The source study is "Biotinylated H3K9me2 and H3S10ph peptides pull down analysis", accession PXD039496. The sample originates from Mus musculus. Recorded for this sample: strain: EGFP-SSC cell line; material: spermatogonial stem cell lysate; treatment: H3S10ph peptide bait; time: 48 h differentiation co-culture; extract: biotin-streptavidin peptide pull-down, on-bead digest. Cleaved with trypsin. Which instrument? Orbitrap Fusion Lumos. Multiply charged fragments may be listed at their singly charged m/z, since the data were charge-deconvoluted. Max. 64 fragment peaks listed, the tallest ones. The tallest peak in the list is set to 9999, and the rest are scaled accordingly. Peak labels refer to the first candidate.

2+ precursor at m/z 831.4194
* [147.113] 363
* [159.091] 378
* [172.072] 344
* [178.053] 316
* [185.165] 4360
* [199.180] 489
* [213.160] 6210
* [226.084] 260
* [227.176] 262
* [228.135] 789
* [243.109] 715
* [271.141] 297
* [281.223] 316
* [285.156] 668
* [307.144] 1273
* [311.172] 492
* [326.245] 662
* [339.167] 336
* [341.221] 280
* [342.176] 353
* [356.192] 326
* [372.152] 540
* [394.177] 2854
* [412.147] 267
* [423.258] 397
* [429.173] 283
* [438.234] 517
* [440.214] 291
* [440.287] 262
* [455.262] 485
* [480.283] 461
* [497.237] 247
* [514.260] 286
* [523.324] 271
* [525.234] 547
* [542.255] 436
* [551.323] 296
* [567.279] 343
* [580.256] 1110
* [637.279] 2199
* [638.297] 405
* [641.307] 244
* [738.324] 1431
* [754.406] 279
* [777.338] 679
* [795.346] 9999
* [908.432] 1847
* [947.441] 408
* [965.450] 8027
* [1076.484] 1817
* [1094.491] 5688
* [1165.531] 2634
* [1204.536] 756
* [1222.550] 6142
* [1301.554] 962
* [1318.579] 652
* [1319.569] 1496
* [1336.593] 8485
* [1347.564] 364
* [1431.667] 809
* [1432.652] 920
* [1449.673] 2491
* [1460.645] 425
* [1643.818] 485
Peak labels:
mz,ion
147.113,y1+
307.144,y2+
394.177,y3+
580.256,y4+
637.279,y5+
738.324,y6+
795.346,y7+
908.432,y8+
965.450,y9+
1094.491,y10+
1165.531,y11+
1222.550,y12+
1336.593,y13+
1449.673,y14+
213.160,b2+
326.245,b3+
440.287,b4+
754.406,b8+
777.338,y7-H2O+
947.441,y9-H2O+
1076.484,y10-H2O+
1204.536,y12-H2O+
1318.579,y13-H2O+
1319.569,y13-NH3+
1431.667,y14-H2O+
1432.652,y14-NH3+
423.258,b4-NH3+
480.283,b5-NH3+
551.323,b6-NH3+
185.165,a2+
172.072,int. NG
199.180,int. LI-CO
227.176,int. LI
228.135,int. IN
243.109,int. NGA
285.156,int. ING
341.221,int. LIN
356.192,int. INGA
372.152,int. NGAE
159.091,W immonium
Proposed peptide: VLINGAEGIGTGWSC[Carbamidomethyl]K
How sure: confident, 99%
Mods: carbamidomethylation on C15
Calculated monoisotopic mass: 1660.8243 Da
Matched intensity: 90%
Backbone bonds with an ion: 14 of 15
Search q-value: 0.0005
Source protein: DNA topoisomerase 2-alpha (Top2a, Q01320)
Residues: 847-862
Protein's organism: Mus musculus
Measured neutral mass: 1660.824 Da
Cleavage: one end was not made by the enzyme
Residues whose order the peaks leave open: V1-L2